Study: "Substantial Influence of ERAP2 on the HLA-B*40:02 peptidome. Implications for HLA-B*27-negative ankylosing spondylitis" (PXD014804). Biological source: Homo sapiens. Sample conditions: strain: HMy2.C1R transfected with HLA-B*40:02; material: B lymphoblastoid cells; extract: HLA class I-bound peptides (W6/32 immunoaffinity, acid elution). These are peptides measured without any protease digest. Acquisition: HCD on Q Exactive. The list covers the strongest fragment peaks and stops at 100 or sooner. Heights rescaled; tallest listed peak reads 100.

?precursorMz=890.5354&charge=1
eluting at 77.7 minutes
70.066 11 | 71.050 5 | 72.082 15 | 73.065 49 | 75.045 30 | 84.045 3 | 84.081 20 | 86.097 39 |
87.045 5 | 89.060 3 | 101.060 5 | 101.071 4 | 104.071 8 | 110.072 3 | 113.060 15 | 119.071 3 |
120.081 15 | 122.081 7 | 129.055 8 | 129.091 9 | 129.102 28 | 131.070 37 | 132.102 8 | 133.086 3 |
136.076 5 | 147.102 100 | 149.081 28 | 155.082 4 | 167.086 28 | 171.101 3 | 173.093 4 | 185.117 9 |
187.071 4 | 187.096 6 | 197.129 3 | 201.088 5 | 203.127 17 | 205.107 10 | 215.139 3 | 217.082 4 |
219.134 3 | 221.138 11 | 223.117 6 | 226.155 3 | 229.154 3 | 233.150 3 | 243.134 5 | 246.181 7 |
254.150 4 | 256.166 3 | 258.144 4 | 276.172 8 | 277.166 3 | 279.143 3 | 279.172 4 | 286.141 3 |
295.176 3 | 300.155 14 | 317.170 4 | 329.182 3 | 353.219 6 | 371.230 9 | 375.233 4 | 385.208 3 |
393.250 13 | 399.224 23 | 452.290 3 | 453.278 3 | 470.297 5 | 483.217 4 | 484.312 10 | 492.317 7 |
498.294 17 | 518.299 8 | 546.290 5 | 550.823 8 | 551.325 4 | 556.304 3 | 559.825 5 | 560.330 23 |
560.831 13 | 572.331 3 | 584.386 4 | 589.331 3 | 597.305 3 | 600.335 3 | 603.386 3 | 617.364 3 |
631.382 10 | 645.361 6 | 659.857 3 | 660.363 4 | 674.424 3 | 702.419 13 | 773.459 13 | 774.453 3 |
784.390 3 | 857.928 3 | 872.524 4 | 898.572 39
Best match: GEIVVFKV (prob. 0.90); alternatively VAEVVFVK (prob. 0.10)
More than one peptide fits the precursor and some of the fragments.
PTMs: none
Elemental formula: C43H71N9O11
Calculated mass: 889.5273 Da
Intensity explained: 22%
Bonds covered: 6 of 7
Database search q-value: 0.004
Stretches of unproven order: G1-E2
Peaks accounted for, taking the likeliest candidate:
y2	246.181
y3	393.250
y4	492.317
b2	187.071
b3	300.155
b4	399.224
b5	498.294
b6	645.361
b7	773.459
a4	371.230
a5	470.297
a6	617.364
p-H2O	872.524
immonium V	72.082
immonium E-H2O	84.045
immonium K-NH3	84.081
immonium L/I	86.097
immonium F	120.081